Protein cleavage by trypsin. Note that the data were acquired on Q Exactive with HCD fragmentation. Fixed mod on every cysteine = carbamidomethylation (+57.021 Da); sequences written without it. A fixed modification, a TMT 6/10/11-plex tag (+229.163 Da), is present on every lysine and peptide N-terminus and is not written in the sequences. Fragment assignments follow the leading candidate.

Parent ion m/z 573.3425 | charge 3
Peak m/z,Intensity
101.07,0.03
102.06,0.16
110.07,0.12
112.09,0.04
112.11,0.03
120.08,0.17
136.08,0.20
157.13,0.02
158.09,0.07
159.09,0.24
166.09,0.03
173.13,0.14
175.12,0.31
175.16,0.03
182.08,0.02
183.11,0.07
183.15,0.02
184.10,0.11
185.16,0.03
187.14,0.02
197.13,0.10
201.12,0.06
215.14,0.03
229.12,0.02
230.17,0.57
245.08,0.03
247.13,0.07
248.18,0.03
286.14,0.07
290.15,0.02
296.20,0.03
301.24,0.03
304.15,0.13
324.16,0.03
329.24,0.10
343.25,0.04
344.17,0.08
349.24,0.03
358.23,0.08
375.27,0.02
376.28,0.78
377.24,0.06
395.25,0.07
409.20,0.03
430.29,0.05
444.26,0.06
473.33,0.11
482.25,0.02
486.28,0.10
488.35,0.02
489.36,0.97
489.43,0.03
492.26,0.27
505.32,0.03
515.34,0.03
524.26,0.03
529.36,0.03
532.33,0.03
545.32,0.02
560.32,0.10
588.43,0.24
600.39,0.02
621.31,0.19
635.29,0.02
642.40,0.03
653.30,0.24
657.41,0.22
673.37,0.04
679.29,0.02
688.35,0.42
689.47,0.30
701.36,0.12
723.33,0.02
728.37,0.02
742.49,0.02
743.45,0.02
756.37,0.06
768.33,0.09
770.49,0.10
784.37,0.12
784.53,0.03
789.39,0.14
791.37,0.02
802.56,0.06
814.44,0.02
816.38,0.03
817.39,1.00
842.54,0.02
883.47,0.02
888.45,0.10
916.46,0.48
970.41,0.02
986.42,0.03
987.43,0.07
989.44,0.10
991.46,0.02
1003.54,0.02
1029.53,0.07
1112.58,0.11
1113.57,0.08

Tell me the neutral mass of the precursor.
It comes to 1717.006 Da, via (m/z − 1.00728) × 3.

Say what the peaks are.
101.07 is imm. Q; 102.06 is imm. E; 173.13 is internal TV-CO; 183.11 is internal TV-H2O; 187.14 is internal LT-CO; 197.13 is internal LT-H2O; 201.12 is internal TV; 215.14 is internal LT; 229.12 is internal EV; 230.17 is whole tag; 245.08 is internal DE; 358.23 is b1+; 376.28 is y1+; 486.28 is b2+; 489.36 is y2+; 545.32 is a3+; 588.43 is y3+; 688.35 is b4+; 689.47 is y4+; 789.39 is a5+; 802.56 is y5+; 817.39 is b5+; 916.46 is b6+; 1029.53 is b7+; 1112.58 is b8-H2O+; 1113.57 is b8-NH3+

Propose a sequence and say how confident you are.
1. QQSDEVLTVIK | very strong

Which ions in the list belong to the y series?
y1, y2, y3, y4 and y5.

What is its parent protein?
Spondin-1 (SPON1, Q9HCB6), residues 274 to 284.